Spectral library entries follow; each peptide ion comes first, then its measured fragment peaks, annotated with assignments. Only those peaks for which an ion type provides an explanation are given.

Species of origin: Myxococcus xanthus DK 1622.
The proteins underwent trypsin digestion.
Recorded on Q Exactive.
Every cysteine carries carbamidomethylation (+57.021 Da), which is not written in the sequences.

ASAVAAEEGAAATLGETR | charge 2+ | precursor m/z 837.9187
[141.066]=43 b2-H2O;[143.081]=51 internal AA;[143.118]=110 internal AV-CO;[159.076]=57 b2;[171.113]=110 internal AV;[175.119]=190 y1;[187.071]=43 internal EG;[201.087]=111 internal AE
[212.103]=546 b3-H2O;[230.114]=421 b3;[242.149]=116 internal AVA;[258.145]=105 internal SAV;[272.123]=32 internal AAE;[276.167]=270 y2;[301.187]=297 a4;[311.171]=161 b4-H2O
[313.186]=40 internal AVAA;[329.182]=341 b4;[372.225]=103 a5;[382.210]=238 b5-H2O;[400.220]=266 b5;[401.164]=50 internal AAEE;[453.247]=31 b6-H2O;[462.231]=215 y4
[471.258]=134 b6;[575.314]=138 y5;[676.364]=293 y6;[747.399]=448 y7;[786.364]=102 b9;[818.434]=491 y8;[889.472]=263 y9;[946.494]=1000 y10
[1075.536]=732 y11;[1204.581]=658 y12;[1275.616]=758 y13;[1346.651]=764 y14
P(correct): 0.99

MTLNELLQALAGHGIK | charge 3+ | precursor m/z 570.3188
[129.102]=147 y1-H2O;[130.086]=80 y1-NH3;[147.113]=278 y1;[187.144]=348 internal TL-CO;[195.087]=118 internal GH;[205.101]=652 a2;[215.085]=337 b2-H2O;[215.139]=145 internal TL
[228.135]=169 internal LN;[233.095]=365 b2;[242.150]=167 internal LQ;[243.134]=82 internal EL;[244.093]=510 internal NE;[311.173]=169 internal TLN-H2O;[317.219]=126 y3;[323.146]=96 internal AGHG
[328.170]=125 b3-H2O;[329.182]=147 internal TLN;[339.164]=78 internal LNE-H2O;[348.213]=84 y7(2+);[357.177]=960 internal LNE;[454.277]=248 y4;[458.225]=127 internal TLNE;[511.301]=486 y5
[582.336]=918 y6;[589.263]=133 b5;[695.420]=674 y7;[702.346]=85 b6;[766.459]=1000 y8;[877.484]=446 y9-NH3;[894.515]=657 y9;[1007.607]=545 y10
[1120.682]=160 y11
P(correct): 0.99

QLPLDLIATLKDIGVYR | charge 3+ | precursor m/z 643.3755
[136.076]=208 Y immonium;[155.082]=67 internal AT-H2O;[171.112]=89 internal IG;[173.092]=90 internal AT;[175.119]=280 y1;[183.150]=434 internal LP-CO;[187.144]=68 internal TL-CO;[197.129]=807 internal TL-H2O
[201.124]=120 internal LD-CO;[211.144]=140 internal LP;[214.155]=1000 a2;[215.138]=90 internal TL;[224.139]=113 b2-H2O;[229.118]=116 internal LD;[242.150]=120 b2;[326.172]=665 internal PLD
[425.744]=82 y7(2+);[439.257]=429 internal LPLD;[494.274]=138 y4;[562.999]=111 y15(3+);[607.359]=401 y5;[624.868]=80 y11(2+);[722.382]=299 y6;[738.924]=248 y13(2+)
[795.464]=233 y14(2+);[843.987]=491 y15(2+);[850.482]=416 y7;[963.561]=100 y8;[1064.608]=309 y9;[1135.645]=462 y10;[1248.732]=133 y11
P(correct): 0.90

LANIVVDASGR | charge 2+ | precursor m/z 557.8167
[86.097]=1000 L/I immonium;[87.056]=156 N immonium;[157.134]=155 a2;[175.119]=126 y1;[185.128]=204 b2;[185.165]=73 internal IV-CO;[186.087]=58 internal AN;[200.139]=270 internal NI-CO
[213.160]=96 internal IV;[228.134]=101 internal NI;[299.172]=413 b3;[327.203]=47 internal NIV;[384.261]=102 a4;[390.210]=214 y4;[412.256]=58 b4;[505.237]=149 y5
[604.304]=359 y6;[703.374]=560 y7;[816.458]=123 y8;[930.499]=104 y9
P(correct): 0.99

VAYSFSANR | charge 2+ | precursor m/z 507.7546
[72.082]=1000 V immonium;[112.087]=78 R-NH3 immonium;[120.081]=394 F immonium;[136.076]=962 Y immonium;[143.118]=310 a2;[158.092]=49 y1-NH3;[171.113]=262 b2;[175.119]=412 y1
[447.231]=110 y4;[594.300]=157 y5;[681.330]=254 y6;[844.395]=203 y7;[915.427]=73 y8
P(correct): 0.99

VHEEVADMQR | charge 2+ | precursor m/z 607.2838
[110.072]=414 H immonium;[158.093]=20 y1-NH3;[175.119]=172 y1;[209.140]=228 a2;[237.135]=867 b2;[239.115]=29 internal HE-CO;[249.099]=23 internal HE-H2O;[267.108]=125 internal HE
[366.178]=174 b3;[396.150]=19 internal HEE;[434.218]=234 y3;[495.221]=70 b4;[549.243]=61 y4;[557.751]=624 y9(2+);[620.283]=168 y5;[719.349]=145 y6
[848.394]=347 y7;[959.426]=112 y8-H2O;[977.434]=1000 y8
P(correct): 0.99